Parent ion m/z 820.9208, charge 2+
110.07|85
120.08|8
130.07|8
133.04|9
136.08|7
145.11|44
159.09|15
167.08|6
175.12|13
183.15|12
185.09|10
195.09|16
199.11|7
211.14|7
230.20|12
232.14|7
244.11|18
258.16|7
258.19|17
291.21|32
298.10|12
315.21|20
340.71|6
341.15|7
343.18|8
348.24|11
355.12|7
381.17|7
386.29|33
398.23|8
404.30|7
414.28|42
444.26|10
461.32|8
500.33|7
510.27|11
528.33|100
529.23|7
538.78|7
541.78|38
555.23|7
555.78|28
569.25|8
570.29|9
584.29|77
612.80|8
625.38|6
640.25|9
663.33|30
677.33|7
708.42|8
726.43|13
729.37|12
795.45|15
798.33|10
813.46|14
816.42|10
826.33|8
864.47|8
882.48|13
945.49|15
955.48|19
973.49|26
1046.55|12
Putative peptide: [iTRAQ4plex]-LGVNPTSC[Carbamidomethyl]HGWVLG (prob. 0.99)
Mods: an iTRAQ 4-plex tag on the N-terminus and carbamidomethylation on C8 | Elemental formula: C70[13C]3H113N20[15N]O20S | Matched intensity: 65% | Cleavages seen: 11 of 13 | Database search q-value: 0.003 | Taxon: Mus musculus | Measured neutral mass: 1639.827 Da | Specificity: one end was not made by the enzyme
Labelled peaks:
110.07 → immonium H
133.04 → immonium C(cam)
145.11 → intact tag
159.09 → immonium W
195.09 → int HG
199.11 → int PT
230.20 → a1
244.11 → int GW
258.19 → b1
298.10 → int C[Carbamidomethyl]H
315.21 → b2
343.18 → int GWV
355.12 → int C[Carbamidomethyl]HG
381.17 → int HGW
386.29 → a3
414.28 → b3
500.33 → a4
528.33 → b4
555.78 → b9++
584.29 → b10++
625.38 → b5
640.25 → int PTSC[Carbamidomethyl]HG
677.33 → b11++
708.42 → b6-H2O
726.43 → b6
795.45 → b7-H2O
813.46 → b7
945.49 → a8
955.48 → b8-H2O
973.49 → b8

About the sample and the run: Species: Mus musculus. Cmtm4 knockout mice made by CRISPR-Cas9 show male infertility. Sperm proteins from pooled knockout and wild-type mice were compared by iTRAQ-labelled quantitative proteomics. Experimental condition: material: sperm; itraq mix: Cmtm4 knockout and wild type. The proteins had been digested by trypsin. Spectrometer: Q Exactive.